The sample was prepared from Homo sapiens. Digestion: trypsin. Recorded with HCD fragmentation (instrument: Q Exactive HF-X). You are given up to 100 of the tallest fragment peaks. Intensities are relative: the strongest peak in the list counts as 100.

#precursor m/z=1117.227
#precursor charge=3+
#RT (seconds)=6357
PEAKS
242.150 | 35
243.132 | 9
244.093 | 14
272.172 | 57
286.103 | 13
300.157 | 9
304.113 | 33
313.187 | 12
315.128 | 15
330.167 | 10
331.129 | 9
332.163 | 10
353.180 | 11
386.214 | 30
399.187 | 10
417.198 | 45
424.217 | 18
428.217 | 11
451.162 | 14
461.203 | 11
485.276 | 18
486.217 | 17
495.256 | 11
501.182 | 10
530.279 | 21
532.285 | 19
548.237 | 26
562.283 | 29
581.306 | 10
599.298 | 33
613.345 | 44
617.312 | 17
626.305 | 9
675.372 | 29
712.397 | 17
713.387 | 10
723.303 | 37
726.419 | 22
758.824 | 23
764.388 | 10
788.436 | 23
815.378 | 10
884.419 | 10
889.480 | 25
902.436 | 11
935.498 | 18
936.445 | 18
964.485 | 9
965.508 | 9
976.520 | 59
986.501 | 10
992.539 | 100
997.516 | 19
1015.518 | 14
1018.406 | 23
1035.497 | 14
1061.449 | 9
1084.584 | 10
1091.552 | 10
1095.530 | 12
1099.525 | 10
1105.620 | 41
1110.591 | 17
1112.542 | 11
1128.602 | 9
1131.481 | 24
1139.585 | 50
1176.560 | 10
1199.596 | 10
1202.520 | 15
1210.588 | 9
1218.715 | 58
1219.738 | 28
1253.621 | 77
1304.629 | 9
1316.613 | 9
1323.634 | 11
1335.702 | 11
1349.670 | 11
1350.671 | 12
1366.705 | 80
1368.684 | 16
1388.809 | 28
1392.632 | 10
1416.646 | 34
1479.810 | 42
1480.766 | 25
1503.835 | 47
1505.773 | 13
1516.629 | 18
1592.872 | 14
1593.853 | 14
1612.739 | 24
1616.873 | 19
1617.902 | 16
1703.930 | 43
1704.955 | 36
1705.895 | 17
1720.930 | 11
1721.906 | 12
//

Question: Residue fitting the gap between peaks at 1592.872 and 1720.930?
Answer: Taking the difference yields 128.058, in agreement with glutamine (Q), residue mass 128.059.

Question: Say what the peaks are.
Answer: 272.172: y2; 313.187: internal-AIQ; 315.128: internal-ANE; 332.163: b3; 386.214: y3; 461.203: b4; 548.237: b5; 613.345: y5; 726.419: y6; 788.436: y13-NH3^2; 889.480: y7; 976.520: y8; 1018.406: b9; 1131.481: b10; 1139.585: y9; 1202.520: b11; 1253.621: y10; 1349.670: y11-NH3; 1350.671: y11-NH3+i; 1366.705: y11; 1479.810: y12; 1516.629: b14; 1592.872: y13; 1703.930: y14-NH3; 1720.930: y14

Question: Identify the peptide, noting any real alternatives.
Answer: IAM(ox)ESPDEEIANEAIQLIINYSYINLNPR (99%)

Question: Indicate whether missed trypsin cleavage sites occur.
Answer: It has none.

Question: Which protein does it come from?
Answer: Ubiquitin carboxyl-terminal hydrolase 24 (USP24, Q9UPU5), residues 829 to 857.